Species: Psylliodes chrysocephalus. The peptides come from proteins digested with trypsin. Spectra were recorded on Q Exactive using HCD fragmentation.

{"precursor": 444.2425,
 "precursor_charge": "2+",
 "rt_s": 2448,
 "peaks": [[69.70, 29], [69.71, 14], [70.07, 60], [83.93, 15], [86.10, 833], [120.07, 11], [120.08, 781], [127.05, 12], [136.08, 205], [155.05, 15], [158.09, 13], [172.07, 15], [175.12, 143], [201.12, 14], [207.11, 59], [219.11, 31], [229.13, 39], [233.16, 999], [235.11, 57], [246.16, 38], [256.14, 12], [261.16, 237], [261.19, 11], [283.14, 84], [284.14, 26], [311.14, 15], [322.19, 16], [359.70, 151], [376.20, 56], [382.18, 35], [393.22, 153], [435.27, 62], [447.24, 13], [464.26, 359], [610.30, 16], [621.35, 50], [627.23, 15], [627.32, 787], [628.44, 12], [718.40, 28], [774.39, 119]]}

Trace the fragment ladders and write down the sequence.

With m/z 444.2425 and charge 2+, the precursor has a neutral mass of 886.470 Da.

y series, read from the C-terminus, starting from water plus a proton (19.018):
y1 175.12: +156.10 = R
y2 246.16: +71.04 = A
y3 393.22: +147.06 = F
y4 464.26: +71.04 = A
y5 627.32: +163.06 = Y
y6 774.39: +147.07 = F
Spacing between the final y ion and MH+: 113.09 = L/I

Match: LFYAFAR, calculated mass 886.470 Da. Note that the steps do not separate L from I.

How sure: 99%
Assignments: imm. L/I (86.10) | imm. F (120.08) | imm. Y (136.08) | y1-NH3 (158.09) | y1 (175.12) | YA-CO internal (207.11) | AF internal (219.11) | y2-NH3 (229.13) | a2 (233.16) | YA internal (235.11) | y2 (246.16) | b2 (261.16) | FY-CO internal (283.14) | FY internal (311.14) | y3-NH3 (376.20) | FYA internal (382.18) | y3 (393.22) | y4-NH3 (447.24) | y4 (464.26) | y5-NH3 (610.30) | y5 (627.32) | y6 (774.39)